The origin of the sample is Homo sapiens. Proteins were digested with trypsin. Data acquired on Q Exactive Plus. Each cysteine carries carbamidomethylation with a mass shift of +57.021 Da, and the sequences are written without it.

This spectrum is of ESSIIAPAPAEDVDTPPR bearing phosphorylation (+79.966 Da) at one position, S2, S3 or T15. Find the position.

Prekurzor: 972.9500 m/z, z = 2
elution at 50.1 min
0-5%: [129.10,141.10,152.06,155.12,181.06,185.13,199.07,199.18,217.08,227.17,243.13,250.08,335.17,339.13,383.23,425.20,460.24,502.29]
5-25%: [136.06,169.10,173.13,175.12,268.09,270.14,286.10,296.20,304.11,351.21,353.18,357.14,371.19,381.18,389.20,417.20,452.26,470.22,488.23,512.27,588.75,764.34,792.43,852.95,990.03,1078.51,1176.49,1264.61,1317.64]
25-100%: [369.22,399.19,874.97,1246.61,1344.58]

ESSIIAPAPAEDVDT(+79.97)PPR, with T15 as the site. T15 accounts for y10(2+) at 588.75, y10 at 1176.49 and y12 at 1344.58, which S3 cannot do. It is T15, and not S2, that fits y10(2+) at 588.75, y10 at 1176.49 and y12 at 1344.58.

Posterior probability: 99%
Peak annotations: internal-AP-CO = 141.10; internal-AP = 169.10; y1 = 175.12; internal-IA = 185.13; b2-H2O = 199.07; internal-II-CO = 199.18; b2 = 217.08; internal-II = 227.17; b3-H2O = 286.10; b3 = 304.11; y3-H2O = 351.21; y3 = 369.22; a4 = 389.20; b4-H2O = 399.19; b4 = 417.20; y4-H3PO4 = 452.26; b5-H2O = 512.27; y10(2+) = 588.75; y6 = 764.34; y10-H3PO4 = 1078.51; y10 = 1176.49; y12-H3PO4 = 1246.61; y13-H3PO4 = 1317.64; y12 = 1344.58